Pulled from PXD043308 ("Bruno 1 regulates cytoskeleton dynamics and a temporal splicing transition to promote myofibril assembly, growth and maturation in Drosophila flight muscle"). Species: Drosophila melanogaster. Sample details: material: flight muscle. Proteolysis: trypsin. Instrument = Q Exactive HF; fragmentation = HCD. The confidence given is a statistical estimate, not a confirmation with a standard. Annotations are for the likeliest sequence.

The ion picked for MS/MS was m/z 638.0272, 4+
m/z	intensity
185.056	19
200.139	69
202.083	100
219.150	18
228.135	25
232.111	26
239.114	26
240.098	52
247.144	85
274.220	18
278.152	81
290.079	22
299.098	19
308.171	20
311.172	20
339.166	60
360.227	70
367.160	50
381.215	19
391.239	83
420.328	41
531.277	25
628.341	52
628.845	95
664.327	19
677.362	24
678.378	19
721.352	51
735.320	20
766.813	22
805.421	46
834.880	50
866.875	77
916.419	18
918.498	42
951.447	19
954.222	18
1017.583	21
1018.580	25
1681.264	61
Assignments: 381.215 -> y3, 664.327 -> y6, 721.352 -> y7, 951.447 -> y9, 766.813 -> y13^2+, 866.875 -> y15^2+, 916.419 -> y16^2+, 202.083 -> b2, 200.139 -> y2-18, 834.880 -> y15-64^2+, 185.056 -> b2-17, 299.098 -> b3-17
Best hit: SNNLEC[+57.0215]VTVC[+57.0215]HM[+15.9949]HTEGPGEYAK - highly likely
Modified residues: carbamidomethylation on C6, carbamidomethylation on C10 and oxidation on M12 | Elemental formula: C104H161N31O38S3 | Precursor error: +0.6 ppm | Bond coverage: 8 of 21 | Precursor neutral mass: 2548.080 Da